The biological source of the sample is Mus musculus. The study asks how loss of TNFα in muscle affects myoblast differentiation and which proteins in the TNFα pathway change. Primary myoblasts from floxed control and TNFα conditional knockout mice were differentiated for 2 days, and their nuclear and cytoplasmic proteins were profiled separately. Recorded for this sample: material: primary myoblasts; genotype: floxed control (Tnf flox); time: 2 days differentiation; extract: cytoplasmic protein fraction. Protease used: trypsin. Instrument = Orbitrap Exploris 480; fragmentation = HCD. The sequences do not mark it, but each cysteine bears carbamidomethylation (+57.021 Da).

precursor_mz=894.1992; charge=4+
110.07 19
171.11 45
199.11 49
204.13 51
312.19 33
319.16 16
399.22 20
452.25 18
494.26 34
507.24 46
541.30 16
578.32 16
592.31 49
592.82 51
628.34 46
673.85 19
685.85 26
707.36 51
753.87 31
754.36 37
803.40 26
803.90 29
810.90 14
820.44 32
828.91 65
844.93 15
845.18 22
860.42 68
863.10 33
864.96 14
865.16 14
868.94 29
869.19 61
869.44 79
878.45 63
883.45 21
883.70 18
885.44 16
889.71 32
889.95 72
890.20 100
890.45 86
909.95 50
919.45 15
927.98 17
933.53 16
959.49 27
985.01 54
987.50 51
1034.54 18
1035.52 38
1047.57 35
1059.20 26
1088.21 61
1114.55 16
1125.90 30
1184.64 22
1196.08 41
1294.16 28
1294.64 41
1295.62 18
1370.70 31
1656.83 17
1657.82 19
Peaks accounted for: 890.20: precursor-NH3++++ 13C, 890.45: precursor-NH3++++ 13C2, 869.44: y17-H2O++, 889.95: precursor-NH3++++, 860.42: b16++, 828.91: y16++, 878.45: y17++, 869.19: y33++++ 13C, 1088.21: y31+++, 985.01: y19++, 707.36: y7, 204.13: y2, 987.50: b10, 592.82: y11++, 909.95: b17++, 592.31: b12++, 199.11: b2, 628.34: y12++, 507.24: y5, 171.11: a2, 1196.08: y22++, 1035.52: y29+++, 754.36: b14++ 13C, 1047.57: y10, 494.26: b10++, 863.10: y24+++, 312.19: b3, 889.71: precursor-H2O++++, 820.44: y8, 1370.70: y13, 753.87: b14++, 1125.90: y32+++, 803.90: b15++ 13C, 868.94: y33++++, 1294.16: y24++, 959.49: b18++, 803.40: b15++, 685.85: y13++, 1059.20: y30+++, 1184.64: y11, 399.22: b4, 110.07: imm H, 673.85: b13++, 1034.54: y20++, 452.25: b5-H2O, 927.98: y18++, 1656.83: y16, 933.53: y9, 1114.55: y21++, 319.16: y3, 541.30: b6
Rank 1: TPLSAAAHTHPVYCVNVVGTQN[Deamidated]AHNLISISTDGK
Estimated probability: 98%
Modified residues: deamidation on N22
Elemental formula: C154H245N45O51S
Matched intensity: 89%
Bonds covered: 24 of 33
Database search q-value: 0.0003
From protein: Cytoplasmic dynein 1 intermediate chain 2 (Dync1i2, O88487)
Stretches of unproven order: A7-H10, P11-V12, G19-Q21, S28-I29, S30-T31, G33-K34